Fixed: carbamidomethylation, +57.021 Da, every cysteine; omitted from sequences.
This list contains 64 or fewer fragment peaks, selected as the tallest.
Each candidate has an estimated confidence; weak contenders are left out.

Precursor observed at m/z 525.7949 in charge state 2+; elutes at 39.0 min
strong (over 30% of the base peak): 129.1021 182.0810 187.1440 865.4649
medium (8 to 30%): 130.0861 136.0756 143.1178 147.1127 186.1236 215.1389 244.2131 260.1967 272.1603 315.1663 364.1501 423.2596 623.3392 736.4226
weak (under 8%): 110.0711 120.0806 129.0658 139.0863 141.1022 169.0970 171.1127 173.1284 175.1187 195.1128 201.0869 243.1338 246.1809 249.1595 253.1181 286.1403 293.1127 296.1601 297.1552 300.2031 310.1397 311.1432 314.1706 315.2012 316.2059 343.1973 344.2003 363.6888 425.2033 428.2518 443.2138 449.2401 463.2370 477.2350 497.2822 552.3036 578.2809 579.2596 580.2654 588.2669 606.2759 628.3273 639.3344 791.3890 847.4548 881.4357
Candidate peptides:
* GKEIAEYIK, probability 0.99
Modified residues: none
Formula: C48H79N11O15
Calculated mass: 1049.5757 Da
Cleavages seen: 8 of 8
Taxon: Entamoeba histolytica
Neutral mass: 1049.575 Da
Stretches of unproven order: none
What each peak is:
129.1021: y1-H2O
130.0861: y1-NH3
136.0756: immonium Y
147.1127: y1
169.0970: b2-NH3
186.1236: b2
260.1967: y2
296.1601: internal EIA-H2O
297.1552: b3-H2O
314.1706: internal EIA
315.1663: b3
364.1501: internal AEY
423.2596: y3
428.2518: b4
443.2138: internal EIAE
477.2350: internal IAEY
497.2822: y8^2+
552.3036: y4
623.3392: y5
628.3273: b6
736.4226: y6
791.3890: b7
847.4548: y7-H2O
865.4649: y7

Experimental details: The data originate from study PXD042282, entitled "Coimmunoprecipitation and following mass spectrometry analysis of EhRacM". The specimen is from Entamoeba histolytica HM-1:IMSS. DSP crosslinking, anti-HA agarose immunoprecipitation, HA-peptide elution; SP3 cleanup, reduction/alkylation, on-bead trypsin digestion; nanoLC C18 reverse-phase, Orbitrap Fusion Lumos DDA with HCD; Mascot/Scaffold search. The sample: strain: HM-1:IMSS; material: trophozoites; genotype: empty vector (pEhEx-HA mock); treatment: DSP crosslinking; medium: BIS medium; extract: anti-HA co-immunoprecipitation eluate. Digestion of the proteins employed trypsin. Instrument: Orbitrap Fusion Lumos.